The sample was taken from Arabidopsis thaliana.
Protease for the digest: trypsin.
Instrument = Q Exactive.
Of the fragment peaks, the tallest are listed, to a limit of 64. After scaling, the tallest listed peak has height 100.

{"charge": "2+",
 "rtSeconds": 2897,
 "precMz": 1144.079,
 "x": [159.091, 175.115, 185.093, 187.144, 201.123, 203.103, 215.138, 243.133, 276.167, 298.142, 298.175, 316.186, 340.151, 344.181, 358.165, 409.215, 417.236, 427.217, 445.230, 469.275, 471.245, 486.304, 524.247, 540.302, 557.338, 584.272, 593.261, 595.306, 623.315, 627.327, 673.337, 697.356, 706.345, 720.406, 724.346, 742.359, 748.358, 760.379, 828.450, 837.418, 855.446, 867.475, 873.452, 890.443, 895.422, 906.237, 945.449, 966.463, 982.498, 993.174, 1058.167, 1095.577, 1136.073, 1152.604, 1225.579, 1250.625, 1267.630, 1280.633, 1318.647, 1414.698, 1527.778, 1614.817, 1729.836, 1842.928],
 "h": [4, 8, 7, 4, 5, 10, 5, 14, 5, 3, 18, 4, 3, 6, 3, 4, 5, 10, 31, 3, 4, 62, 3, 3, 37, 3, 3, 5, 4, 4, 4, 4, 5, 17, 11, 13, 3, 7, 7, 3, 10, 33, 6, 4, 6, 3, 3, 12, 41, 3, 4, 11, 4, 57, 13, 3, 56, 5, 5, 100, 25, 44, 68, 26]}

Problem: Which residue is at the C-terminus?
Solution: The residue is arginine (R).

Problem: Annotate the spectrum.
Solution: 276.17 [y2 +TR] | 486.30 [y4 +PI] | 557.34 [y5 +A] | 720.41 [y6 +Y] | 867.48 [y7 +F] | 982.50 [y8 +D] | 1095.58 [y9 +I] | 1152.60 [y10 +G] | 1267.63 [y11 +D] | 1414.70 [y12 +F] | 1527.78 [y13 +L] | 1614.82 [y14 +S] | 1729.84 [y15 +D] | 1842.93 [y16 +I] | 203.10 [b2 +TT] | 316.19 [b3 +I] | 445.23 [b4 +E] | 673.34 [b6 +ID] | 760.38 [b7 +S] | 873.45 [b8 +L] | 469.28 [y4-NH3] | 1250.63 [y11-NH3] | 185.09 [b2-H2O] | 298.18 [b3-H2O] | 427.22 [b4-H2O] | 540.30 [b5-H2O] | 742.36 [b7-H2O] | 855.45 [b8-H2O] | 417.24 [a4] | 187.14 [int TI-CO] | 201.12 [int SL] | 215.14 [int TI] | 243.13 [int IE] | 344.18 [int TIE] | 471.25 [int IEID]

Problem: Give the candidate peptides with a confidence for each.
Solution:
* TTIEIDSLFDGIDFYAPITR: high

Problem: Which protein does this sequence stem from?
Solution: Heat shock 70 kDa protein 3 (HSP70-3, O65719), residues 286 to 305.

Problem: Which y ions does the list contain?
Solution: y2, y4, y5, y6, y7, y8, y9, y10, y11, y12, y13, y14, y15 and y16.

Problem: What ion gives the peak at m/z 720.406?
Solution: Assignment for m/z 720.406: y6, i.e. the last 6 residues (YAPITR), charge 1+.